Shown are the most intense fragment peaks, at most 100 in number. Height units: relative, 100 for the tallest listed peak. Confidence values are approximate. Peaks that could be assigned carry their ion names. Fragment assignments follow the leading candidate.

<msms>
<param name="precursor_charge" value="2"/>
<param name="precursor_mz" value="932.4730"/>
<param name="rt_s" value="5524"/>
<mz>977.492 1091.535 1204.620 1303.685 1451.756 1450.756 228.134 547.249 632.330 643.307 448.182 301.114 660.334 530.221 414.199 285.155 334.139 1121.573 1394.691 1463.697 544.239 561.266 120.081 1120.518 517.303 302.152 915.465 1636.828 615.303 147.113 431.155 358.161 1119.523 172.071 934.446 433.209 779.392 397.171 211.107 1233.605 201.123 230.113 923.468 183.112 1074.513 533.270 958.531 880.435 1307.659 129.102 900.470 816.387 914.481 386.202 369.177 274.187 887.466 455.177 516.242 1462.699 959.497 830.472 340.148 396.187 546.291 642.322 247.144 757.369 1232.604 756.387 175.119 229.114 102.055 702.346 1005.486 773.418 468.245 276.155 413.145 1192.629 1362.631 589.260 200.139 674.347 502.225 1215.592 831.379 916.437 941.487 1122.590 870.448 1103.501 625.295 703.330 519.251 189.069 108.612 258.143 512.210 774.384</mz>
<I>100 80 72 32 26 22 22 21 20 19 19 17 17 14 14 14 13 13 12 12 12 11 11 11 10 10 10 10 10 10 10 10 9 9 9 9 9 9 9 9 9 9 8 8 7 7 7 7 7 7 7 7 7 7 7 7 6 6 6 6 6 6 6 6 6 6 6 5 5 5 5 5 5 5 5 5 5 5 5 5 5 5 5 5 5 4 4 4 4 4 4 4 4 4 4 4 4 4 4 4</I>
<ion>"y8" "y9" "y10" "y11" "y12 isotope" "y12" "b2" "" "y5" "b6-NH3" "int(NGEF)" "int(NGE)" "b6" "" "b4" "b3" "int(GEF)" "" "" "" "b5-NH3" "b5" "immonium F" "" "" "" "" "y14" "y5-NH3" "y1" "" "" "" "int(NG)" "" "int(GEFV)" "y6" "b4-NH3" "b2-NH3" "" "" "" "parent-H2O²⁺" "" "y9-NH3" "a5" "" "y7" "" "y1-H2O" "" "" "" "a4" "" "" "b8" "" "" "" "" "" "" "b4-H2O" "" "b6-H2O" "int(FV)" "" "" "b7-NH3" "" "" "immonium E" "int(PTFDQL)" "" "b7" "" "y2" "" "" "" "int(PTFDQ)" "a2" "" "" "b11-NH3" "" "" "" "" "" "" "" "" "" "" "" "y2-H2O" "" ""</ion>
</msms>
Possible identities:
1) INGEFVINPTFDQLEK | 98%
Modifications: none
Mass error: -5.4 ppm
Share of listed intensity explained: 65%
Cleavages seen: 12 of 15
Protein match: Polyribonucleotide nucleotidyltransferase (pnp, A0A6N2RIY3)
Neutral mass: 1862.931 Da

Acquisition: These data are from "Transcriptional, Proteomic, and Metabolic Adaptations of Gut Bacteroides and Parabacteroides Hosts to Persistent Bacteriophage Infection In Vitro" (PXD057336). Proteins were subjected to digestion with trypsin. How were the spectra acquired? On Orbitrap Exploris 480, using HCD.